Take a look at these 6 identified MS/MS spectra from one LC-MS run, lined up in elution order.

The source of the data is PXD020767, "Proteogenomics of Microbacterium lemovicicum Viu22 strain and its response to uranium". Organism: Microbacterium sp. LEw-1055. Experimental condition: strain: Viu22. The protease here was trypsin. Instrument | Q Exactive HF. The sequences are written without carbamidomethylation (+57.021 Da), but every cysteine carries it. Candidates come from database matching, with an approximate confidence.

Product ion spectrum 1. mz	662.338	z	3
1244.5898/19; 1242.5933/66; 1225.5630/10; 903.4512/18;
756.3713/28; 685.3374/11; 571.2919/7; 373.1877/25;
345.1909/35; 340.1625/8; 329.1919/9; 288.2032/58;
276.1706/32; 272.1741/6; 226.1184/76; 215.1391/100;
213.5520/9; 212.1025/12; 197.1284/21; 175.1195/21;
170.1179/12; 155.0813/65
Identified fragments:
  175.1195 y1+ +R
  272.1741 y2+ +P
  329.1919 y3+ +G
  571.2919 y5+ +QN
  685.3374 y6+ +N
  756.3713 y7+ +A
  903.4512 y8+ +F
  1242.5933 y11+ +PNQ
  1225.5630 y11-NH3+
  215.1391 a2+
  155.0813 internal PG
  212.1025 internal PN
  226.1184 internal PGA
  276.1706 internal FK
  340.1625 internal PNQ
  373.1877 internal PGAF
Candidate: EIPGAFKPNQFANQNGPR, 90%
Order taken from the database: E1-K7, P8-Q10, Q14-N15

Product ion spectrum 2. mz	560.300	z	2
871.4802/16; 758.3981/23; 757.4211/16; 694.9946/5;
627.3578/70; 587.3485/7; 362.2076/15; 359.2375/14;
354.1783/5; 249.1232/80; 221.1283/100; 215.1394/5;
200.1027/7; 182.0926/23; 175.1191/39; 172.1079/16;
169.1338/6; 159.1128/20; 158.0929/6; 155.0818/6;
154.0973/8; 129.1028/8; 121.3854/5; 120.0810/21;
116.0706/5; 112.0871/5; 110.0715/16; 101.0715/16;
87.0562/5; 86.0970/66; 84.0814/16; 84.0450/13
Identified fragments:
  175.1191 y1+ +R
  627.3578 y6+
  758.3981 y7+ +M
  871.4802 y8+ +I
  249.1232 b2+ +TF
  362.2076 b3+ +I
  158.0929 y1-NH3+
  221.1283 a2+
  155.0818 internal PG
  172.1079 internal QA-CO
  200.1027 internal QA
  354.1783 internal PGQA
  84.0450 imm Q-NH3
  86.0970 imm L/I
  101.0715 imm Q
  112.0871 imm R-NH3
  120.0810 imm F
Candidate: TFIMPGQAVR, 90%
Order taken from the database: T1-F2, P5-V9

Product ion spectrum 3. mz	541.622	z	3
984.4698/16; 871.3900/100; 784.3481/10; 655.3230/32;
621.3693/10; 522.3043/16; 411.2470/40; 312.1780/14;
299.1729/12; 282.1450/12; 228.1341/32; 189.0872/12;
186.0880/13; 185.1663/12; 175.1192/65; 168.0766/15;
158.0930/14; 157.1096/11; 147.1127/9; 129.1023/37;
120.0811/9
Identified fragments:
  175.1192 y1+ +R
  312.1780 y2+ +H
  411.2470 y3+ +V
  655.3230 y5+ +ED
  871.3900 y7+ +SE
  984.4698 y8+ +I
  186.0880 b2+ +QG
  299.1729 b3+ +L
  157.1096 y1-H2O+
  168.0766 b2-H2O+
  282.1450 b3-NH3+
  522.3043 b6-H2O+
  621.3693 b7-H2O+
  158.0930 a2+
  228.1341 internal AGV
Candidate: QGLLAGVISEEDVHR, 99%
Order taken from the database: Q1-G2, L4-V7, S9-E10, E11-D12

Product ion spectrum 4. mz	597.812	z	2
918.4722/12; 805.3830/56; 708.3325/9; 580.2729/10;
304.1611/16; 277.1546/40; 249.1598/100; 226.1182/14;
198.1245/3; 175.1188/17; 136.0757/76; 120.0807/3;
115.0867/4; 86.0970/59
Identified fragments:
  175.1188 y1+ +R
  304.1611 y2+ +E
  580.2729 y4+ +FE
  708.3325 y5+ +Q
  805.3830 y6+ +P
  918.4722 y7+ +L
  277.1546 b2+ +YI
  249.1598 a2+
  198.1245 internal PQ-CO
  226.1182 internal PQ
  86.0970 imm L/I
  120.0807 imm F
  136.0757 imm Y
Candidate: YILPQFEER, 99%
Order taken from the database: Y1-I2, F6-E7

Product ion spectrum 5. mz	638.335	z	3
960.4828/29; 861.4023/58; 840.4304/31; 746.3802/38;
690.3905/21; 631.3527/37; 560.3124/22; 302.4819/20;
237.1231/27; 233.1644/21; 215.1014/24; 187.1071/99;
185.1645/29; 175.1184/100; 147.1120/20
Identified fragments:
  175.1184 y1+ +R
  560.3124 y5+
  631.3527 y6+ +A
  746.3802 y7+ +D
  861.4023 y8+ +D
  960.4828 y9+ +V
  840.4304 b7+
  233.1644 a2+
  187.1071 internal VD-CO
  215.1014 internal VD
Candidate: FLLHNNTIVDDAANSLR, 90%
Order taken from the database: F1-T7, A13-L16

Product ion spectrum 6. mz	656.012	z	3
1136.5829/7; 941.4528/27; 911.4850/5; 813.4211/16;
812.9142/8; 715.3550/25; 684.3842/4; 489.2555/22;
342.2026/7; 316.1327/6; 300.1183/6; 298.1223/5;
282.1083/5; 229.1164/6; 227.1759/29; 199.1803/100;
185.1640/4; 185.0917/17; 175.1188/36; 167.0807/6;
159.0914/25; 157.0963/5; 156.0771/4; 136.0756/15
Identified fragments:
  175.1188 y1+ +R
  489.2555 y4+ +GAW
  715.3550 y6+ +PE
  941.4528 y8+ +PE
  812.9142 y14++
  227.1759 b2+ +LL
  342.2026 b3+ +D
  199.1803 a2+
  157.0963 internal PS-CO
  167.0807 internal PS-H2O
  185.0917 internal PS
  229.1164 internal LD
  282.1083 internal DPS-H2O
  298.1223 internal PSM-H2O
  300.1183 internal DPS
  316.1327 internal PSM
  684.3842 internal PSMIVR
  159.0914 imm W
Candidate: LLDPSMIVRPEPEGAWR, 90%
Order taken from the database: P4-R9, P10-E11, P12-E13, G14-W16